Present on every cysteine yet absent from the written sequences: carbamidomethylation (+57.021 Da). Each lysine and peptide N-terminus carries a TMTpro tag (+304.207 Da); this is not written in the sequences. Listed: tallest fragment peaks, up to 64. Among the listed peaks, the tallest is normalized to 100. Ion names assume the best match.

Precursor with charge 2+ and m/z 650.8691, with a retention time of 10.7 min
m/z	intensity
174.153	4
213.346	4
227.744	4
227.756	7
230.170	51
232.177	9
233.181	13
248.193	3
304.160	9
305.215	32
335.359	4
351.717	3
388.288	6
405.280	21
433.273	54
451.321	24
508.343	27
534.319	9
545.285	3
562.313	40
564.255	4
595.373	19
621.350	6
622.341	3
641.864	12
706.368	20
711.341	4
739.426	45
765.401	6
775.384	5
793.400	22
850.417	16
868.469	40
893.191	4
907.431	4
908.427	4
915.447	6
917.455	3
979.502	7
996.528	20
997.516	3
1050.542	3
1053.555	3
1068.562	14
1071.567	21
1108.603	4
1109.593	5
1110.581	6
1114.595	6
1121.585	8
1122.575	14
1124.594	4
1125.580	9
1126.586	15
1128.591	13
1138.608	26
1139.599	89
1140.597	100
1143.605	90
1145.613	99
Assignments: y1 +K 451.32, y2 +G 508.34, y3 +S 595.37, y5 +SG 739.43, y6 +E 868.47, b1 +Q 433.27, b2 +E 562.31, b4 +SG 706.37, b5 +S 793.40, b6 +G 850.42, b2-NH3 545.29, b5-H2O 775.38, a1 405.28, a2 534.32, a3 621.35, a5 765.40, precursor-H2O++ 641.86, tag ion 305.22
Suggested sequence: QESGSGK
Est. probability: 98%
Calculated monoisotopic mass: 1299.7280 Da
Explained intensity: 36%
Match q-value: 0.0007
Observed mass: 1299.724 Da
Order taken from the database: S3-G4

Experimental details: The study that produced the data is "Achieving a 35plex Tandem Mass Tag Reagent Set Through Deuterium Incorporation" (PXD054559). Biological source: Homo sapiens. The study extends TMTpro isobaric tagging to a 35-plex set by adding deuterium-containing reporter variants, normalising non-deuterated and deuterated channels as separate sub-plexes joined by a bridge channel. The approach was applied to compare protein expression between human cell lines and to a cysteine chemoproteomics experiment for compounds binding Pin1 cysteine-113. The sample: material: cells. For digestion, trypsin was used. Fragmentation technique: HCD.